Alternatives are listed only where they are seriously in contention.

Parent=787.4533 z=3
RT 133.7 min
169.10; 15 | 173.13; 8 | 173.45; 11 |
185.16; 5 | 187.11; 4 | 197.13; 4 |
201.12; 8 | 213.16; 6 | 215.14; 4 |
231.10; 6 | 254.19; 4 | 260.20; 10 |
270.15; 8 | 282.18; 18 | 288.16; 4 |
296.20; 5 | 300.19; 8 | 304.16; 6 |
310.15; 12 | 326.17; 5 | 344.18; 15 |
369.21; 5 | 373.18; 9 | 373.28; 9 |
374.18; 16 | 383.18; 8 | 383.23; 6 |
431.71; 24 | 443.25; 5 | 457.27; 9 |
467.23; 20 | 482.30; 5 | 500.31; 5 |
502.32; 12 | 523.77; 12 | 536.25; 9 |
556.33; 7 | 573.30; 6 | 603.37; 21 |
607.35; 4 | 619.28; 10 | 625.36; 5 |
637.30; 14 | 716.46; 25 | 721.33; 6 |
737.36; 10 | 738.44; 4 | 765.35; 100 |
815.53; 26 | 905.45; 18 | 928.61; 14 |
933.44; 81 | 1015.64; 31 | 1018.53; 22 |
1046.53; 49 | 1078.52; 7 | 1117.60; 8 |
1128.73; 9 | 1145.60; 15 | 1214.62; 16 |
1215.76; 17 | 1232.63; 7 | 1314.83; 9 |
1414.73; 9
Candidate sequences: {"RTDYTQPAIVSLSLVLTELLK": "very high, 99%"}
Modified residues: none
Chemical formula: C107H182N26O33
Calculated monoisotopic mass: 2359.3363 Da
Precursor mass error: +0.8 ppm
Share of listed intensity explained: 91%
Cleavages seen: 17 of 20
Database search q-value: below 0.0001
Neutral mass: 2359.338 Da
Peaks accounted for: y2 (260.20), y3 (373.28), y4 (502.32), y5 (603.37), y6 (716.46), y7 (815.53), y8 (928.61), y9 (1015.64), y10 (1128.73), y11 (1215.76), y12 (1314.83), b3 (373.18), b4 (536.25), b5 (637.30), b6 (765.35), b6++ (383.18), b7++ (431.71), b8 (933.44), b8++ (467.23), b9 (1046.53), b9++ (523.77), b10 (1145.60), b10++ (573.30), b11 (1232.63), b5-H2O (619.28), b5-H2O++ (310.15), b6-H2O++ (374.18), b11-H2O (1214.62), b13-H2O (1414.73), a6 (737.36), a8 (905.45), a9 (1018.53), a10 (1117.60), int. PA (169.10), int. SL-CO (173.13), int. IV-CO (185.16), int. VS (187.11), int. LT-H2O (197.13), int. SL (201.12), int. IV (213.16), int. LT (215.14), int. TE (231.10), int. SLS-H2O (270.15), int. PAI (282.18), int. SLS (288.16), int. IVS (300.19), int. LTE-H2O (326.17), int. LTE (344.18), int. VLTE (443.25), int. LTEL (457.27)

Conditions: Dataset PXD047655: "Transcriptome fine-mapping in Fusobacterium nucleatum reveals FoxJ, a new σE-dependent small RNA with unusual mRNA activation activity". Taxonomy: Fusobacterium nucleatum subsp. nucleatum ATCC 23726. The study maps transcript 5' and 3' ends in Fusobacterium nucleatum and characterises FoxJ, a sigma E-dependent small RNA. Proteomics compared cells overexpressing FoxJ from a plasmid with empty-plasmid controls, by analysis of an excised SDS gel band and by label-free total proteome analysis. Sample details: strain: ATCC 23726; material: cells; genome: NZ_CP028109.1. Proteolysis: trypsin. The measurements used Orbitrap Fusion as the mass spectrometer and HCD for fragmentation.